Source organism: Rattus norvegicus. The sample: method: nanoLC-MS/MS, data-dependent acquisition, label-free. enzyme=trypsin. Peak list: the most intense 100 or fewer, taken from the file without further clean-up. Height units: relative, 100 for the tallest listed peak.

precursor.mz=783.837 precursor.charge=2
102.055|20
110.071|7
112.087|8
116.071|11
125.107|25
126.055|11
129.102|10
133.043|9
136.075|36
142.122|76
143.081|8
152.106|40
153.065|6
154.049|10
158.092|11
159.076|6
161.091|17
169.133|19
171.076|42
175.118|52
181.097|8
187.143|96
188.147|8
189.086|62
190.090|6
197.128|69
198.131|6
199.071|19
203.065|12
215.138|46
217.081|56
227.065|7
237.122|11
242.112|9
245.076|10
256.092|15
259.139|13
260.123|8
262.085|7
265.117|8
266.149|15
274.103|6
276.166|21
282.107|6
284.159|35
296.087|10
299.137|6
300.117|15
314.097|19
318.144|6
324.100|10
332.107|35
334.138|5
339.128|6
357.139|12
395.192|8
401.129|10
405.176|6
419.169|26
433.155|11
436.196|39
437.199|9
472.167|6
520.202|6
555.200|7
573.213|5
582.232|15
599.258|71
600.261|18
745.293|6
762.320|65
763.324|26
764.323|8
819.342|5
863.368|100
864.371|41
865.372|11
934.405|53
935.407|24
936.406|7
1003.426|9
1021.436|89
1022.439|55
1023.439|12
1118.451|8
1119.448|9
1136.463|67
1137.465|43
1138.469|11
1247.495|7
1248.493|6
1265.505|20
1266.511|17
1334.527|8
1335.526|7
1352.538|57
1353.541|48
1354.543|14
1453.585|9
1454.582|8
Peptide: LTSEDSATYYC(cam)TR - firm, 99%
Formula: C65H99N17O26S | Theoretical neutral mass: 1565.6668 Da | Neutral mass: 1565.659 Da | Order taken from the database: none
Fragment assignments: 102.055 is imm E, 112.087 is imm R-NH3, 133.043 is imm C(cam), 136.075 is imm Y, 158.092 is y1-NH3, 159.076 is internal-SA, 161.091 is internal-TS-CO, 171.076 is internal-TS-H2O, 175.118 is y1, 187.143 is a2, 188.147 is a2 M+1, 189.086 is internal-TS, 190.090 is internal-TS M+1, 197.128 is b2-H2O, 198.131 is b2-H2O M+1, 199.071 is internal-SE-H2O, 203.065 is internal-DS, 215.138 is b2, 217.081 is internal-SE, 227.065 is internal-ED-H2O, 237.122 is internal-TY-CO, 242.112 is internal-SAT-H2O, 245.076 is internal-ED, 256.092 is internal-DSA-H2O, 259.139 is y2-NH3, 260.123 is internal-SAT, 262.085 is internal-C(cam)T, 265.117 is internal-TY, 274.103 is internal-DSA, 276.166 is y2, 284.159 is b3-H2O, 314.097 is internal-SED-H2O, 324.100 is internal-YC(cam), 332.107 is internal-SED, 419.169 is y3-NH3, 433.155 is internal-TSED, 436.196 is y3, 437.199 is y3 M+1, 582.232 is y4-NH3, 599.258 is y4, 600.261 is y4 M+1, 745.293 is y5-NH3, 762.320 is y5, 763.324 is y5 M+1, 764.323 is y5 M+2, 863.368 is y6, 864.371 is y6 M+1, 865.372 is y6 M+2, 934.405 is y7, 935.407 is y7 M+1, 936.406 is y7 M+2, 1003.426 is y8-H2O, 1021.436 is y8, 1022.439 is y8 M+1, 1023.439 is y8 M+2, 1118.451 is y9-H2O, 1119.448 is y9-H2O M+1, 1136.463 is y9, 1137.465 is y9 M+1, 1138.469 is y9 M+2, 1247.495 is y10-H2O, 1248.493 is y10-H2O M+1, 1265.505 is y10, 1266.511 is y10 M+1, 1334.527 is y11-H2O, 1335.526 is y11-H2O M+1, 1352.538 is y11, 1353.541 is y11 M+1, 1354.543 is y11 M+2, 1453.585 is y12, 1454.582 is y12 M+1